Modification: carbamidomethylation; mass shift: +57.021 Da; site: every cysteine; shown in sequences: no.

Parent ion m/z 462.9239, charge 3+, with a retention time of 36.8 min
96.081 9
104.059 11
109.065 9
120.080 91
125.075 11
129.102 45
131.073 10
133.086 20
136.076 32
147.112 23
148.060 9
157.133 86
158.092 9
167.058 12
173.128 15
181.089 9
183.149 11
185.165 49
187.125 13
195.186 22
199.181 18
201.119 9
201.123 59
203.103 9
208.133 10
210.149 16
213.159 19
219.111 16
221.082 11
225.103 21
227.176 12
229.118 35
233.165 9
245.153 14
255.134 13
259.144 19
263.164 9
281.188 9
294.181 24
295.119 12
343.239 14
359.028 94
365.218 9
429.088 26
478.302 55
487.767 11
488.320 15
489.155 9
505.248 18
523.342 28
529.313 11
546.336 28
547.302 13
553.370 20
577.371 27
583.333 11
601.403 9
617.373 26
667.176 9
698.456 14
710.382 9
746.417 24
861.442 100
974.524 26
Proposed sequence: AIDLIDEAGSKVR
Certainty: highly likely
Competing matches: none
Molecular formula: C59H103N17O21
Monoisotopic mass: 1385.7514 Da
Precursor mass error: -1.1 ppm
Matched intensity: 22%
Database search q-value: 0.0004
Measured neutral mass: 1385.750 Da
Order not shown by the fragments: A1-L4, G9-R13
Peak annotations: 546.336: y5; 617.373: y6; 746.417: y7; 861.442: y8; 974.524: y9; 487.767: y9^2; 158.092: y1-NH3; 529.313: y5-NH3; 157.133: a2

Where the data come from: Experimental condition: organism: Physcomitrella patens. The digesting enzyme was trypsin. Instrument: Q Exactive.